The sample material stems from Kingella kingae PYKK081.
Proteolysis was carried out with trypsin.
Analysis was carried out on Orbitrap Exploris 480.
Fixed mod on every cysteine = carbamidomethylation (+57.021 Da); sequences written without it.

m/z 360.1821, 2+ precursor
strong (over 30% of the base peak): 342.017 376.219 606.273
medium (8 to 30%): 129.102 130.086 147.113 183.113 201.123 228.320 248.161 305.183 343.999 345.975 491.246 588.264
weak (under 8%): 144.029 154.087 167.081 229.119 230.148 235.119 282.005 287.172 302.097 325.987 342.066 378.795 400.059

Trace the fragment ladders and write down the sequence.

The 2+ precursor at m/z 360.1821 corresponds to a neutral mass of 718.350 Da.

The y ions, taken from the C-terminus, build up from water plus a proton (19.018):
y1 147.113: +128.095 = K
y2 248.161: +101.048 = T
y3 305.183: +57.022 = G
y4 376.219: +71.036 = A
y5 491.246: +115.027 = D
y6 606.273: +115.027 = D
MH+ exceeds the last y ion by 113.08, corresponding to L/I

The peptide matched here is IDDAGTK; its mass is calculated as 718.350 Da. The mass differences alone cannot distinguish L from I.

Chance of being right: 0.99
Peak labels: y1-H2O+ (129.10), y1-NH3+ (130.09), y1+ (147.11), a2+ (201.12), b2+ (229.12), y2-H2O+ (230.15), y2+ (248.16), y3-H2O+ (287.17), internal DDA (302.10), y3+ (305.18), y4+ (376.22), y5+ (491.25), y6-H2O+ (588.26), y6+ (606.27)